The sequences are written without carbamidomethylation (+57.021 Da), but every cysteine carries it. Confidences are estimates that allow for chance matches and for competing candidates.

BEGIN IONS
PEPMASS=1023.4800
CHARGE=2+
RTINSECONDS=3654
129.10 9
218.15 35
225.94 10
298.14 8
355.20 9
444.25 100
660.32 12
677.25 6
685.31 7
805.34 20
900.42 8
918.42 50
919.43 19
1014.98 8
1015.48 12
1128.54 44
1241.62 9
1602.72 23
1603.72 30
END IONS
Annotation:
- 218.15: y2+ +AK
- 444.25: y4+ +PE
- 660.32: y6+ +TD
- 1128.54: y10+
- 1241.62: y11+ +I
- 355.20: b3+ +KPE
- 805.34: b7+
- 918.42: b8+ +I
- 1015.48: b9+ +P
- 1602.72: b14+
- 129.10: y1-H2O+
- 900.42: b8-H2O+
- 685.31: b12-NH3++
- 1014.98: prec-NH3++
- 298.14: PEA internal
- 1603.72: b14+ iso1
Best candidate: KPEGYDDIPEEITDPEAK - 90%
Modifications: none
Molecular formula: C89H136N20O35
Calculated mass: 2044.9477 Da
Precursor error: -1.1 ppm
Explained intensity: 92%
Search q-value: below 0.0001
Taxon: Solanum lycopersicum
Observed mass: 2044.945 Da
Residues whose order the peaks leave open: K1-E3, G4-D7, E10-I12, T13-D14, P15-E16, A17-K18

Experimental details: Sample: Solanum lycopersicum. Experimental condition: strain: Micro-Tom; material: stamens from 10 mm floral buds. The peptides come from proteins digested with trypsin. Acquisition was done on Q Exactive.